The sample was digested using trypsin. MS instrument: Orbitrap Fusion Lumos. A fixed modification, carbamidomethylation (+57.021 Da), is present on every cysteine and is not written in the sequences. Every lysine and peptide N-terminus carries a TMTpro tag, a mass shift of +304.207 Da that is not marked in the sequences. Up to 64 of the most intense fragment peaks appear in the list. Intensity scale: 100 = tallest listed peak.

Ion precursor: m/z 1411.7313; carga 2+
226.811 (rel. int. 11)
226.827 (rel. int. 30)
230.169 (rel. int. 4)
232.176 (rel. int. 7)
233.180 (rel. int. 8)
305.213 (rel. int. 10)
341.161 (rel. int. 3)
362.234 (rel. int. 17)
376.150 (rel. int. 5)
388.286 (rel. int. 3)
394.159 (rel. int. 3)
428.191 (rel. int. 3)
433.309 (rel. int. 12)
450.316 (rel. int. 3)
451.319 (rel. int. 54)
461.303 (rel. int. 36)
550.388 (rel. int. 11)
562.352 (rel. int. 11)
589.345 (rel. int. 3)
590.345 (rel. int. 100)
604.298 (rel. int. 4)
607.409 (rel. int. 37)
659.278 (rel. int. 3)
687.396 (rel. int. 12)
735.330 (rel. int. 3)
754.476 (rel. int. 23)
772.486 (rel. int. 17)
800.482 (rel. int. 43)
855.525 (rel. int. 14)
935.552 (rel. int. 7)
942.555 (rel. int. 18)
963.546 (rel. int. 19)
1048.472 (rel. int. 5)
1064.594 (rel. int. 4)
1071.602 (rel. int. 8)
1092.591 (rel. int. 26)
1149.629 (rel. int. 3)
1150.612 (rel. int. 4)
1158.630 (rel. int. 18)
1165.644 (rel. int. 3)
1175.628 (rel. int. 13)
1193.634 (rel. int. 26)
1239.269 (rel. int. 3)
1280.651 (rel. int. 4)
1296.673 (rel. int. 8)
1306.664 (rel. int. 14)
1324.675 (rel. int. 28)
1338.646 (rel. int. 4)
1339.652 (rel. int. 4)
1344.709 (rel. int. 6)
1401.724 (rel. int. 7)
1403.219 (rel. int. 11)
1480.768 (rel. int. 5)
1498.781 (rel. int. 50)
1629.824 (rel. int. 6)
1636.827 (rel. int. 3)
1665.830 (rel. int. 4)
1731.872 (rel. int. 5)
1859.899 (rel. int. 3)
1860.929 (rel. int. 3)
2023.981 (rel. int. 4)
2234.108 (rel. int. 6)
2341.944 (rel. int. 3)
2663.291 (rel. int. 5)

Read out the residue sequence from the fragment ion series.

The neutral mass is 2821.448 Da for the 2+ precursor at m/z 1411.7313.

Here is the y series, read from the C-terminus and starting from water plus a proton (19.018):
y1 451.319: +432.301 = K(+304.21)
y2 550.388: +99.069 = V
y3 607.409: +57.021 = G
y4 754.476: +147.067 = F
y5 855.525: +101.049 = T
y6 942.555: +87.030 = S
y7 1071.602: +129.047 = E
y8 1158.630: +87.028 = S
y9 1344.709: +186.079 = W
y10 1401.724: +57.015 = G
y11 1498.781: +97.057 = P
y12 1629.824: +131.043 = M
y14 1859.899: +230.075 = a gap consistent with E + T
Interval from the last y ion to the full peptide (MH+): 962.56 = residues left unassigned

b ladder, read from the N-terminal end, beginning with a proton (1.007):
b1 362.234: +361.227 = G with the terminal +304.21
b2 461.303: +99.069 = V
b3 590.345: +129.042 = E
b4 687.396: +97.051 = P
b5 800.482: +113.086 = L/I
b6 963.546: +163.064 = Y
b7 1092.591: +129.045 = E
b8 1193.634: +101.043 = T
b9 1324.675: +131.041 = M

Peptide: GVEPIYETMPGWSESTFGVK | calculated mass: 2821.449 Da. Telling L from I takes more than these masses.

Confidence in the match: 99%
Peak labels:
590.345  b3
451.319  y1
1498.781  y11
800.482  b5
607.409  y3
461.303  b2
1324.675  b9
1092.591  b7
1193.634  b8
754.476  y4
963.546  b6
1158.630  y8
942.555  y6
362.234  b1
772.486  a5
855.525  y5
1306.664  b9-18
1175.628  b8-18
433.309  a2
687.396  b4
550.388  y2
1403.219  parent-17^2
562.352  a3
305.213  whole tag
1296.673  a9
1071.602  y7
935.552  a6
1401.724  y10
1629.824  y12
1344.709  y9
1480.768  y11-18
376.150  internal-YET-18
604.298  internal-PIYET
1064.594  a7
394.159  internal-YET
1859.899  y14
428.191  internal-PGWS
1165.644  a8
341.161  internal-PGW